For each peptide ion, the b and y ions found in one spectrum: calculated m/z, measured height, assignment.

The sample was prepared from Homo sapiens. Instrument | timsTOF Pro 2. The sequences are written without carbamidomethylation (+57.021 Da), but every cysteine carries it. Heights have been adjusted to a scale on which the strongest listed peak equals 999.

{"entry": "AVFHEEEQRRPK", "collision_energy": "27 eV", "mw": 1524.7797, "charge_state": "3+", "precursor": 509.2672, "m_z": [342.717, 407.238, 471.759, 536.281, 604.810, 678.344, 684.426, 727.879], "intensity": [121, 318, 144, 710, 191, 999, 127, 271], "ann": ["y5++", "y6++", "y7++", "y8++", "y9++", "y10++", "y5", "y11++"]}

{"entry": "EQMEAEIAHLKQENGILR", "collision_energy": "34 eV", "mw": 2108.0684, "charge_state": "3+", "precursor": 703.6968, "m_z": [258.108, 389.149, 415.230, 458.309, 479.277, 535.819, 589.229, 604.349, 639.867, 696.410, 701.394, 760.931, 796.449, 829.453, 860.971, 926.491, 957.548, 1070.632, 1152.535, 1207.691, 1278.728, 1591.891], "intensity": [377, 200, 453, 430, 77, 999, 415, 730, 453, 453, 891, 446, 799, 307, 699, 300, 300, 200, 192, 177, 330, 246], "ann": ["b2", "b3", "y7++", "y4", "y8++", "y9++", "b5", "y10++", "y11++", "y12++", "y6", "y13++", "y14++", "y7", "y15++", "y16++", "y8", "y9", "b10", "y10", "y11", "y14"]}

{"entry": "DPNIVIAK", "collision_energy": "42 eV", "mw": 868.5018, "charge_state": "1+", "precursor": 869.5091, "m_z": [327.130, 430.302, 440.214, 539.282, 652.366, 657.429, 723.404, 754.482], "intensity": [298, 843, 675, 999, 428, 298, 661, 493], "ann": ["b3", "y4", "b4", "b5", "b6", "y6", "b7", "y7"]}

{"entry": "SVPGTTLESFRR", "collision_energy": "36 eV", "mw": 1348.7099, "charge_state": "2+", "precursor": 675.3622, "m_z": [331.220, 478.288, 565.320, 807.447, 908.495, 1066.564, 1163.617], "intensity": [780, 874, 375, 656, 999, 343, 656], "ann": ["y2", "y3", "y4", "y6", "y7", "y9", "y10"]}